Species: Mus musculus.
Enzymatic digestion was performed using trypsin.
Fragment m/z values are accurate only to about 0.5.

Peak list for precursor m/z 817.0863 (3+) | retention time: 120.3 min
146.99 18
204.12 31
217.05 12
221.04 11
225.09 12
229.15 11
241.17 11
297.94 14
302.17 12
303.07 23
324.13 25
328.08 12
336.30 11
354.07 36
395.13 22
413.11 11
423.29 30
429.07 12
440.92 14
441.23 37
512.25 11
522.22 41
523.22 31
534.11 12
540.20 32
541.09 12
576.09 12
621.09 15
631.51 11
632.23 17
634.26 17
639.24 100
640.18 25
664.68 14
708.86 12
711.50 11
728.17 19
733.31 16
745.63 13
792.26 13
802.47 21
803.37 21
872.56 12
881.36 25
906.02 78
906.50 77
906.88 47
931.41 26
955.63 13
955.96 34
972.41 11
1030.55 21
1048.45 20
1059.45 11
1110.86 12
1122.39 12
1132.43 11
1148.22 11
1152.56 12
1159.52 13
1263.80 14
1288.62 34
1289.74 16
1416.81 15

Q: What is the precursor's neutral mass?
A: Taking the proton mass 1.00728 off the m/z and then multiplying by 3 gives 2448.237 Da.

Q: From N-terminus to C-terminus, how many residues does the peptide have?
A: It has 23 residues.

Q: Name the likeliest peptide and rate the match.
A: SEHSVVPPEAKEEVEGILSEVGK
P(correct): 99%

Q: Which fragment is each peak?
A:
y1: 146.99
y2: 204.12
b2: 217.05
b4^2: 221.04
y3: 303.07
b3: 354.07
a4: 413.11
b4: 441.23
a5: 512.25
b5-H2O: 522.22
b5: 540.20
b5+i: 541.09
y6: 632.23
b6: 639.24
b6+i: 640.18
y13^2: 708.86
y8: 802.47
y17^2: 906.02
y9: 931.41
y18^2: 955.96
y10: 1030.55
y20^2: 1048.45
b22^2: 1152.56
y11: 1159.52
y12: 1288.62
y12+i: 1289.74
y13: 1416.81